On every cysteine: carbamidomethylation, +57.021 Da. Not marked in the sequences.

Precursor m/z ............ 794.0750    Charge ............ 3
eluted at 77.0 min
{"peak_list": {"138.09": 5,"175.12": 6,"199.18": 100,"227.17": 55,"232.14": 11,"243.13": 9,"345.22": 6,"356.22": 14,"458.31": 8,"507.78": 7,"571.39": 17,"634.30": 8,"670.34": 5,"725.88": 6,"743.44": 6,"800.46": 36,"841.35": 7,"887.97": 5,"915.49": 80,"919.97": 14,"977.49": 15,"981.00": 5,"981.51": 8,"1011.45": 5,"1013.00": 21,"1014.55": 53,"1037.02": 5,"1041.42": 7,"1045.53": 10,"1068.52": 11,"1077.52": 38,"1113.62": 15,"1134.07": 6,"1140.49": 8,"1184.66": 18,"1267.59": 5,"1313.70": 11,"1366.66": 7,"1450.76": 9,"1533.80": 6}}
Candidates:
  LLEADGAIM(ox)HEAVVN(deam)GGDILIGR, 0.99
Modifications: oxidation on M9 and deamidation on N15
Theoretical neutral mass: 2379.2104 Da
Bonds covered: 19 of 22
Organism: Nitrososphaera viennensis
Stretches of unproven order: G6-A7, I8-M9, G17-D18
Assigned peaks:
199.18: a_2
915.49: y_9
227.17: b_2
1014.55: y_10
1077.52: y_21²⁺
800.46: y_8
1013.00: y_20²⁺
1184.66: y_12
571.39: y_5
977.49: y_19²⁺
1113.62: y_11
356.22: b_3
919.97: y_18²⁺
1068.52: y_21-H2O²⁺
232.14: y_2
1313.70: y_13
1045.53: y_21-CH4SO²⁺
243.13: int LE
1450.76: y_14
981.51: y_20-CH4SO²⁺ 13C
634.30: b_12²⁺
458.31: y_4
507.78: y_10²⁺
1366.66: b_13
725.88: y_14²⁺
1134.07: y_22²⁺
345.22: y_3
743.44: y_7
1533.80: y_15-CH4SO
175.12: y_1
981.00: y_20-CH4SO²⁺
887.97: y_18-CH4SO²⁺
670.34: b_7
1267.59: b_12

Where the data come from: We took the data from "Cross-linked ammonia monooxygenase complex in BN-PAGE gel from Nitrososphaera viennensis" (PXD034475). The sample comes from Nitrososphaera viennensis EN76. Recorded for this sample: strain: EN76; material: membrane protein complex (ammonia monooxygenase band); treatment: DSSO cross-linking; medium: freshwater medium with ammonium chloride and pyruvate, continuous culture; extract: DDM membrane extract, BN-PAGE band 7. Enzymatic digestion was performed using trypsin. These are HCD spectra acquired on Q Exactive HF.